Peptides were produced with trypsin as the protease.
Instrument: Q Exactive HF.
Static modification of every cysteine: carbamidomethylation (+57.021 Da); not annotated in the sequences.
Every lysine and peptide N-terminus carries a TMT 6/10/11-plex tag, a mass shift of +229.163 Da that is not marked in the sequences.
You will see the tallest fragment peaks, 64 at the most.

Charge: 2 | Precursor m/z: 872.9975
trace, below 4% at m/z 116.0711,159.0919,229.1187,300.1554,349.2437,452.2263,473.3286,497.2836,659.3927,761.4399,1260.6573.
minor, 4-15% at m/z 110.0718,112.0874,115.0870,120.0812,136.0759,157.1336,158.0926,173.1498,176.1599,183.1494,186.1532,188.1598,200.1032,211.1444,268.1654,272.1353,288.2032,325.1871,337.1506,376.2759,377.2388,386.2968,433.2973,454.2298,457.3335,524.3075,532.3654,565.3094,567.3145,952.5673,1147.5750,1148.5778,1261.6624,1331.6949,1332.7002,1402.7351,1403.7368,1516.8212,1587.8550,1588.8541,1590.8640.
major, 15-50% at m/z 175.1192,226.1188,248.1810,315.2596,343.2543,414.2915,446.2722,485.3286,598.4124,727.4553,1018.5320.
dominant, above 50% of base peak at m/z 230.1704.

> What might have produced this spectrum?
LAAIEPQVEIYNR
ID confidence: 0.99

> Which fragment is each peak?
112.09,imm. R-NH3
136.08,imm. Y
158.09,y1-NH3
175.12,y1
226.12,PQ internal
229.12,VE internal
230.17,tag ion
272.14,y2-NH3
315.26,a1
325.19,PQV internal
343.25,b1
386.30,a2
414.29,b2
452.23,y3
454.23,EPQV internal
457.33,a3
485.33,b3
565.31,y4
567.31,PQVEI internal
598.41,b4
727.46,b5
952.57,b7
1018.53,y8
1147.58,y9
1148.58,y9 M+1
1260.66,y10
1261.66,y10 M+1
1331.69,y11
1332.70,y11 M+1
1402.74,y12
1403.74,y12 M+1

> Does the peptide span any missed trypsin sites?
Zero.

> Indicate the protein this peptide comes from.
Polyamine aminopropyltransferase (speE, Q31QK9), residues 252 to 264.